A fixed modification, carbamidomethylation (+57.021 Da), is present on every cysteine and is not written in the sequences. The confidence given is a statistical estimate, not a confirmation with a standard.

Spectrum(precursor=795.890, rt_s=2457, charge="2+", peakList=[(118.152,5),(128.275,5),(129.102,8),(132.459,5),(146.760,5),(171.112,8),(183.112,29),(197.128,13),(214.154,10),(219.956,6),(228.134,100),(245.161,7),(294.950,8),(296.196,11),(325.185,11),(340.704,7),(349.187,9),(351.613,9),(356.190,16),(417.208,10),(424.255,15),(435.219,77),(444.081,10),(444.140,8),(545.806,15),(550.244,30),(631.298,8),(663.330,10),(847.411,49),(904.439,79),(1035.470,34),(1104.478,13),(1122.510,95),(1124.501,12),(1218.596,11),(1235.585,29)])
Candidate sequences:
* GAVQISMGPSLDGSSGK [99%]
Calculated mass: 1589.7719 Da
Intensity explained: 72%
Backbone bonds with an ion: 9 of 16
Source protein: Cyclic AMP-dependent transcription factor ATF-6 beta (ATF6B, Q99941)
Species: Homo sapiens
Residues the ladder does not order: G1-V3, P9-S10, G13-K17
Interpreted peaks: 435.22 -> y5; 550.24 -> y6; 663.33 -> y7; 847.41 -> y9; 904.44 -> y10; 1035.47 -> y11; 1122.51 -> y12; 1235.59 -> y13; 228.13 -> b3; 356.19 -> b4; 129.10 -> y1-H2O; 417.21 -> y5-H2O; 1104.48 -> y12-H2O; 171.11 -> AV internal

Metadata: The sample was taken from Homo sapiens. The method of fragmentation was HCD.